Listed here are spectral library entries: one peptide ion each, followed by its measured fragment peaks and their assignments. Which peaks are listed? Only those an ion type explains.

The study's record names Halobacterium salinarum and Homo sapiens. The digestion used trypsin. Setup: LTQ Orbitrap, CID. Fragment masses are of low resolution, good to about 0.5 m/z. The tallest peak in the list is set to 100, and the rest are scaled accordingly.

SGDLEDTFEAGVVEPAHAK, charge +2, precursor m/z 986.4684
502.10=7 <b5+>
506.14=6 <y5-NH3+>
523.20=89 <y5+>
524.13=7 <y5+ iso1>
617.13=13 <b6+>
652.26=54 <y6+>
718.20=14 <b7+>
751.33=93 <y7+>
752.22=12 <y7+ iso1>
800.26=6 <y15++>
832.35=13 <y8-H2O+>
847.27=25 <b8-H2O+>
848.13=6 <b8-H2O+ iso1>
850.39=37 <y8+>
856.75=26 <y16++>
865.16=22 <b8+>
907.36=100 <y9+>
908.39=13 <y9+ iso1>
914.34=10 <y17++>
960.30=13 <y10-H2O+>
976.38=7 <b9-H2O+>
978.36=17 <y10+>
1047.20=23 <b10-H2O+>
1065.19=36 <b10+>
1089.44=12 <y11-H2O+>
1104.33=6 <b11-H2O+>
1107.46=58 <y11+>
1122.26=15 <b11+>
1203.26=26 <b12-H2O+>
1221.22=40 <b12+>
1254.49=41 <y12+>
1302.29=25 <b13-H2O+>
1320.23=33 <b13+>
1355.49=49 <y13+>
1356.45=6 <y13+ iso1>
1431.30=20 <b14-H2O+>
1449.22=42 <b14+>
1470.53=24 <y14+>
1471.58=6 <y14+ iso1>
1754.43=20 <b17+>
Certainty: 0.99